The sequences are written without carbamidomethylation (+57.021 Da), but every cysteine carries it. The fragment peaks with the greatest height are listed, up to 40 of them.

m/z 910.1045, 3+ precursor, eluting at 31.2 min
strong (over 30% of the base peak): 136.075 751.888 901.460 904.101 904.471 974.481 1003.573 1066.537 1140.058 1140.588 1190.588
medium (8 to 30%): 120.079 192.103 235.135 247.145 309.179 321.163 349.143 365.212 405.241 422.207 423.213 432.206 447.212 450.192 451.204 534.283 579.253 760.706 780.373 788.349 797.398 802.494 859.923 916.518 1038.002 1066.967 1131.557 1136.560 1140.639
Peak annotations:
802.494: y7
916.518: y8
751.888: y13 2+
859.923: y15 2+
1038.002: y18 2+
1066.537: y19 2+
1140.058: y20 2+
1190.588: y21 2+
450.192: b5
1131.557: y20-NH3 2+
579.253: b6-H2O
422.207: a5
904.101: precursor-H2O 3+
120.079: Imm-F
136.075: Imm-Y
First choice: GAGYTFGQDISETFNHSNNLTLVSR
Reliability: high
Modifications: none
Formula: C118H178N34O41
Calculated monoisotopic mass: 2727.2889 Da
Mass error: +1.0 ppm
Matched intensity: 48%
Species: Opisthorchis viverrini

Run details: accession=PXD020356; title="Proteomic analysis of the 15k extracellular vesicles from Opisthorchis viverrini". Derived from Opisthorchis viverrini. Conditions of this sample: material: extracellular vesicles pelleting at 15,000 g (microvesicles); extract: EV cargo (luminal) proteins. Cleaved with trypsin. The mass spectrometer was TripleTOF 6600.